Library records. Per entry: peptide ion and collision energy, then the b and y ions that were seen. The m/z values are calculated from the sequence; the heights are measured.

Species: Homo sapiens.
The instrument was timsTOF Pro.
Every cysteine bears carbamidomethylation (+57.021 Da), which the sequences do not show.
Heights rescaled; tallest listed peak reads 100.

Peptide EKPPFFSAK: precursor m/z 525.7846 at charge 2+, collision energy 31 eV
305.182 38 y3+
452.250 78 y4+
599.319 73 y5+
696.372 100 y6+
793.424 66 y7+

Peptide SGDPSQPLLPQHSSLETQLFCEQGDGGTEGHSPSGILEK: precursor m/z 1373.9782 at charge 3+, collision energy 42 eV
572.231 75 b6+
743.430 45 y7+
830.462 100 y8+
1024.542 36 y10+
1376.630 11 b25++

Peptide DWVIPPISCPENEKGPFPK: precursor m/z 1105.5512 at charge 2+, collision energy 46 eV
302.114 42 b2+
391.234 62 y3+
401.182 60 b3+
514.266 100 b4+
908.488 58 b8+
1389.647 20 y12+
1599.784 26 y14+
1665.794 29 b14+
1696.836 22 y15+

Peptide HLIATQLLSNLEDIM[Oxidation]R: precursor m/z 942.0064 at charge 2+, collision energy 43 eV
251.150 99 b2+
364.234 17 b3+
550.265 100 y4+
664.378 74 b6+
777.462 46 b7+
890.546 25 b8+
1219.635 28 y10+

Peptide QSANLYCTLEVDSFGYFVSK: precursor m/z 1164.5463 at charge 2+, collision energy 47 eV
401.178 70 b4+
514.262 64 b5+
643.345 56 y5+
677.325 52 b6+
700.366 63 y6+
1049.494 52 y9+
1051.488 52 b9+
1148.562 48 y10+
1180.530 76 b10+
1277.605 100 y11+
1279.599 76 b11+

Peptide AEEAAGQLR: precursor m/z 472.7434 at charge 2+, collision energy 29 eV
288.203 26 y2+
330.130 26 b3+
473.283 11 y4+
544.320 59 y5+
615.357 100 y6+
744.400 70 y7+
873.442 11 y8+

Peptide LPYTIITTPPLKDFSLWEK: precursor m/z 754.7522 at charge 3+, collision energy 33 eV
475.255 44 b4+
588.339 53 b5+
680.369 85 y11++
730.893 66 y12++
781.417 74 y13++
802.471 41 b7+
809.419 48 y6+
837.959 100 y14++
894.501 41 y15++
903.519 17 b8+
924.446 41 y7+
945.025 85 y16++
1026.556 38 y17++
1052.541 47 y8+
1075.083 46 y18++
1262.678 42 y10+

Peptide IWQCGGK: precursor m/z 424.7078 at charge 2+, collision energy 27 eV
261.156 36 y3+
300.171 31 b2+
421.186 35 y4+
549.245 100 y5+
735.324 26 y6+

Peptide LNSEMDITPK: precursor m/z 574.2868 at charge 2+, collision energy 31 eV
228.134 55 b2+
244.166 62 y2+
345.213 79 y3+
444.209 57 b4+
458.297 38 y4+
573.324 100 y5+
575.249 80 b5+
704.365 45 y6+
833.407 40 y7+
920.439 95 y8+
1034.482 57 y9+